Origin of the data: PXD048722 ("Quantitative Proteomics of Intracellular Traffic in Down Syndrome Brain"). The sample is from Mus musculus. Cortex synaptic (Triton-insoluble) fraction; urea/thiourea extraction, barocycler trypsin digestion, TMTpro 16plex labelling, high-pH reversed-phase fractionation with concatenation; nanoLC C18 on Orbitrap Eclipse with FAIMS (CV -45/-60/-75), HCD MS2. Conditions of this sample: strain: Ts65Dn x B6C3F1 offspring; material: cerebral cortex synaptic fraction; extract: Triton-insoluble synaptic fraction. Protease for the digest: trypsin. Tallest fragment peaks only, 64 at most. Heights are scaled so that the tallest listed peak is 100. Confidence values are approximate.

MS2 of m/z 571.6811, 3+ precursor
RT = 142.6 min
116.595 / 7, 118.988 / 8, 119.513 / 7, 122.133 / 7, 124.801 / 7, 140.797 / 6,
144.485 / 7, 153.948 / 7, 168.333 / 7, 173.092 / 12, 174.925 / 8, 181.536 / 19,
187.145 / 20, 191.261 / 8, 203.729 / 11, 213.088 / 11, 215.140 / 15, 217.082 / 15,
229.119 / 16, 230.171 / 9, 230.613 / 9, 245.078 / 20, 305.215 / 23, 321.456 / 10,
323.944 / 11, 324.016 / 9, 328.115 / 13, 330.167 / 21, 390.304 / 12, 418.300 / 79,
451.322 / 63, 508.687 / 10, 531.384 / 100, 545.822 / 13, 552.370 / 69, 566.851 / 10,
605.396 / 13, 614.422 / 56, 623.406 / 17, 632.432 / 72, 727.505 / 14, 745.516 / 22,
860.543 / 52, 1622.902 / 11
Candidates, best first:
1. [TMTpro]-IITLDETATK[TMTpro]	confident, 99%
Modified residues: a TMTpro tag on the N-terminus and a TMTpro tag on K10 | Monoisotopic mass: 1712.0217 Da | Precursor mass error: -0.1 ppm | Bonds covered: 8 of 9 | From protein: Spectrin alpha chain, erythrocytic 1 (Spta1, P08032) | Location: 530-539 | Taxon: Mus musculus
Labelled peaks:
116.595 / 7 [?], 118.988 / 8 [?], 119.513 / 7 [?], 122.133 / 7 [?], 124.801 / 7 [?], 140.797 / 6 [?],
144.485 / 7 [?], 153.948 / 7 [?], 168.333 / 7 [?], 173.092 / 12 [TA internal], 174.925 / 8 [?], 181.536 / 19 [?],
187.145 / 20 [IT-28 internal], 191.261 / 8 [?], 203.729 / 11 [?], 213.088 / 11 [?], 215.140 / 15 [IT internal], 217.082 / 15 [DE-28 internal],
229.119 / 16 [LD internal], 230.171 / 9 [?], 230.613 / 9 [?], 245.078 / 20 [DE internal], 305.215 / 23 [tag ion], 321.456 / 10 [?],
323.944 / 11 [?], 324.016 / 9 [?], 328.115 / 13 [?], 330.167 / 21 [TLD internal], 390.304 / 12 [a1], 418.300 / 79 [b1],
451.322 / 63 [y1], 508.687 / 10 [?], 531.384 / 100 [b2], 545.822 / 13 [?], 552.370 / 69 [y2], 566.851 / 10 [?],
605.396 / 13 [y3-18], 614.422 / 56 [b3-18], 623.406 / 17 [y3], 632.432 / 72 [b3], 727.505 / 14 [b4-18], 745.516 / 22 [b4],
860.543 / 52 [b5], 1622.902 / 11 [?]